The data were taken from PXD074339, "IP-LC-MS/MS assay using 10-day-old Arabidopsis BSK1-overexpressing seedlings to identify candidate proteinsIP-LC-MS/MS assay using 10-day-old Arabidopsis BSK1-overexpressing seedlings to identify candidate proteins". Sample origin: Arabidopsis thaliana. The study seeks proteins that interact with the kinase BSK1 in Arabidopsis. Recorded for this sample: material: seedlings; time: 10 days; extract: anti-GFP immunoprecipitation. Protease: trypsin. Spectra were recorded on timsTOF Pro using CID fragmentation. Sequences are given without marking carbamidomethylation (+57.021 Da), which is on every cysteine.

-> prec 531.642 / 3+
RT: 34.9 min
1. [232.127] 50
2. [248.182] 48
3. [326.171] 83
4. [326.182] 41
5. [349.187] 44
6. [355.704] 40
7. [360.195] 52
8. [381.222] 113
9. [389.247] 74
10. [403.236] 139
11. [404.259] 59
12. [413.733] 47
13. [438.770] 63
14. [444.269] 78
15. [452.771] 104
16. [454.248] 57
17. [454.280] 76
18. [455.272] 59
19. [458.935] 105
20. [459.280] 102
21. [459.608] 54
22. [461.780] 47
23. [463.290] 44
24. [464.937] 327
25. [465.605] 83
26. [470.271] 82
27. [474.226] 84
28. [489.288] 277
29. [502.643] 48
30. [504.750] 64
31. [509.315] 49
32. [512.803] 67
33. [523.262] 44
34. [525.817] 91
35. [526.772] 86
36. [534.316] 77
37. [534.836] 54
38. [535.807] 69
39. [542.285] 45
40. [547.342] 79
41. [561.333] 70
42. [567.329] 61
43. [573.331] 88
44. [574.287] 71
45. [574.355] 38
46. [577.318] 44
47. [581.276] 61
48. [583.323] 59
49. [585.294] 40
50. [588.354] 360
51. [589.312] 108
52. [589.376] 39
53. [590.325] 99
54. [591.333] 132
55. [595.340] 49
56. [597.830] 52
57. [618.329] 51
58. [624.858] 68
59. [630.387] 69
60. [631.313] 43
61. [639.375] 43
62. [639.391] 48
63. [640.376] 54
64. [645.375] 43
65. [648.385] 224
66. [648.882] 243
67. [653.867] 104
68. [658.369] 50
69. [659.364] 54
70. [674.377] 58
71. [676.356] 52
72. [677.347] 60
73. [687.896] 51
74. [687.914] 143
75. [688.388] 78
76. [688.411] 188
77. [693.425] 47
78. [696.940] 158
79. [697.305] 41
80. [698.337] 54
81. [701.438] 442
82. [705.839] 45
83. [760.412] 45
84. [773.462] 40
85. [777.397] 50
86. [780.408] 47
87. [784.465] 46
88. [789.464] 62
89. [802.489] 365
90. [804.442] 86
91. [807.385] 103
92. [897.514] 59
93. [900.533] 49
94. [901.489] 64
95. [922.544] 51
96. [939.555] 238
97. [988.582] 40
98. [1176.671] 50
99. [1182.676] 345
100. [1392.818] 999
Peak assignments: 489.29 y_4 | 525.82 y_9-NH3^2+ | 583.32 y_10-NH3^2+ | 588.35 y_5 | 591.33 internal PLDKH | 639.38 y_11-H2O^2+ | 648.39 y_11^2+ | 648.88 y_11^2+ isotope | 687.90 y_12-H2O^2+ | 688.39 y_12-NH3^2+ | 701.44 y_6 | 802.49 y_7 | 939.56 y_8 | 1182.68 y_10 | 1392.82 y_12
Possible peptides: {"SLPLDKHTLVSNLR": "confident, 99%"}
Monoisotopic mass: 1591.9046 Da
Neutral mass: 1591.904 Da
Residues whose order the peaks leave open: S1-L2, D5-K6, S11-R14